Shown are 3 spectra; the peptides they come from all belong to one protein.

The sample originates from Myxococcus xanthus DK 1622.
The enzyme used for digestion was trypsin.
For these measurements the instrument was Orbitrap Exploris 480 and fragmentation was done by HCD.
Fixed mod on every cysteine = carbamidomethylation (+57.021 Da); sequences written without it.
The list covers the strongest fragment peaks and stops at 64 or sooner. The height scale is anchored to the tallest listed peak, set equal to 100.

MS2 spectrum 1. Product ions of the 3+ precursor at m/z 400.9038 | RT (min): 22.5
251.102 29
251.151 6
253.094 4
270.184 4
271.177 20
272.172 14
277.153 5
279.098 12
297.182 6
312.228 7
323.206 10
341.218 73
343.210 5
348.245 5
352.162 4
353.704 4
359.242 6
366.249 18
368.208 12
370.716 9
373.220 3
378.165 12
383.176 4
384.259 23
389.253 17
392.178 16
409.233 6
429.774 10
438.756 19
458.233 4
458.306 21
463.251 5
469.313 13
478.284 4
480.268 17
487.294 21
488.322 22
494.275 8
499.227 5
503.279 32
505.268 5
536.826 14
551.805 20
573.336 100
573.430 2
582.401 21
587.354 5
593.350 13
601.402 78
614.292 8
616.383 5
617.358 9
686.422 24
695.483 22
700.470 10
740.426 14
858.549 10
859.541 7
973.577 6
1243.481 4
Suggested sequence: GAVDYLLKPPK
Confidence in the match: 99%
Assignments: [(341.218, "y3"), (695.483, "y6"), (582.401, "y5"), (487.294, "y8++"), (536.826, "y9++"), (469.313, "y4"), (378.165, "int. VDY"), (858.549, "y7"), (429.774, "y7++"), (323.206, "y3-H2O"), (973.577, "y8"), (348.245, "y6++"), (505.268, "int. DYLL"), (478.284, "y8-H2O++")]
Likely co-fragmented peptide: EPSFFLAHPR, charge 3, m/z 400.88; its peaks: y2 272.172, y3 409.233, y4 480.268, y5 593.350, y6 740.426

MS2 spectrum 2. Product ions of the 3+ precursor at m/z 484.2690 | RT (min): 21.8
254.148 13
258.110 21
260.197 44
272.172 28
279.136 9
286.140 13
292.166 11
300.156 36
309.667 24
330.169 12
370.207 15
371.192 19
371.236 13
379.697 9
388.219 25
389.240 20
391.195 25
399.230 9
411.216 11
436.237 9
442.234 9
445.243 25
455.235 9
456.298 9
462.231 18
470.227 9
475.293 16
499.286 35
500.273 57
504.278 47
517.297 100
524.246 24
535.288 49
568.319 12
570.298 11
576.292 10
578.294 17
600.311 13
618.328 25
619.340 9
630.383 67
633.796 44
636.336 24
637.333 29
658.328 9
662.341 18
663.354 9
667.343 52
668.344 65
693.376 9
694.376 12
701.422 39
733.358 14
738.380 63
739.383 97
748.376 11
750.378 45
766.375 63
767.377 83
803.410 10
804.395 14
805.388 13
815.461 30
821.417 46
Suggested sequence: KGTTFTNAIQEIK
Confidence in the match: 99%
Assignments: [(517.297, "y4"), (630.383, "y5"), (500.273, "y4-NH3"), (535.288, "b5"), (821.417, "b8"), (750.378, "b7"), (260.197, "y2"), (701.422, "y6"), (499.286, "y4-H2O"), (815.461, "y7"), (388.219, "b4"), (618.328, "b6-H2O"), (309.667, "b6-H2O++"), (636.336, "b6"), (258.110, "int. QE"), (389.240, "y3"), (371.192, "b4-NH3"), (370.207, "b4-H2O"), (804.395, "b8-NH3"), (733.358, "b7-NH3"), (411.216, "b8++"), (803.410, "b8-H2O"), (442.234, "int. AIQE"), (399.230, "y7-H2O++")]

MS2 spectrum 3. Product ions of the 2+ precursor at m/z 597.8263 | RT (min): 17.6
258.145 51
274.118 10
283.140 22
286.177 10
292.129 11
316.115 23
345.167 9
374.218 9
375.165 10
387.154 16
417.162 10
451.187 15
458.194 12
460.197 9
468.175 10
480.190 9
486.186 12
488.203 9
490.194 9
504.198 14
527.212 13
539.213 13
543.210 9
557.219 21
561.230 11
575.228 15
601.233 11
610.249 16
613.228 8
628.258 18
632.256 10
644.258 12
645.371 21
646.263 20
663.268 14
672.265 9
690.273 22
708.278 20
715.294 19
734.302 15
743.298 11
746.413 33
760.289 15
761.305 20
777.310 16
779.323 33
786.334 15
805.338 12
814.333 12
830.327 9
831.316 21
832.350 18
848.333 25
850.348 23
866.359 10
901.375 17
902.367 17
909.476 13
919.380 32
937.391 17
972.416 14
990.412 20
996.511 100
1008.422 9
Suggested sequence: VVSYTSAIAQR
Confidence in the match: 99%
Assignments: [(996.511, "y9"), (746.413, "y7"), (645.371, "y6"), (909.476, "y8"), (286.177, "b3"), (374.218, "y3")]

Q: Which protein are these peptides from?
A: Response regulator (MXAN_4232, Q1D4L6).

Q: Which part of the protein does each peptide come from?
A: GAVDYLLKPPK (102-112), VVSYTSAIAQR (187-197), KGTTFTNAIQEIK (310-322).

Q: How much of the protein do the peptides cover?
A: 35 of 411 amino acid residues (9%).